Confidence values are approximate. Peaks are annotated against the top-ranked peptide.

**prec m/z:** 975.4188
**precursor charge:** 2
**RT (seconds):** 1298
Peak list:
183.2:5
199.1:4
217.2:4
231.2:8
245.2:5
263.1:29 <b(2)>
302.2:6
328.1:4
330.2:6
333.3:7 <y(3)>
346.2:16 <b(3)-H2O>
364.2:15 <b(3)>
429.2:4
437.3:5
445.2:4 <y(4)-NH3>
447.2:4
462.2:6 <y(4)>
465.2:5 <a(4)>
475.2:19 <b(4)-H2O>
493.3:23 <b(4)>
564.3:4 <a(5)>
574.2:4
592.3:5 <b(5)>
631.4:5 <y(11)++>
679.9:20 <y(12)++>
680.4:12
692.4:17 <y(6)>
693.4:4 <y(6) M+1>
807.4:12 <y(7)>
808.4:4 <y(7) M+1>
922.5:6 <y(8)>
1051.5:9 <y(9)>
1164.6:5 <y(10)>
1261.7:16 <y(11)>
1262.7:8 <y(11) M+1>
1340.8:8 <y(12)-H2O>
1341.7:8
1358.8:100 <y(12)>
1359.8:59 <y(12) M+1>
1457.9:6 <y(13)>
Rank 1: M(+15.99)DTEVPPLEDDTEEASR
Posterior probability: 0.99
Other possibilities: none
Modified residues: oxidation on M1; Error: +1.2 ppm; Cleavages seen: 12 of 16; Precursor neutral mass: 1948.823 Da

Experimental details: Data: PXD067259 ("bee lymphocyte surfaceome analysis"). Species sampled: Apis mellifera. The protein sample was treated with trypsin for digestion. Acquisition details: instrument Orbitrap Exploris 240, fragmentation HCD. Fragment tolerance: 0.5 m/z.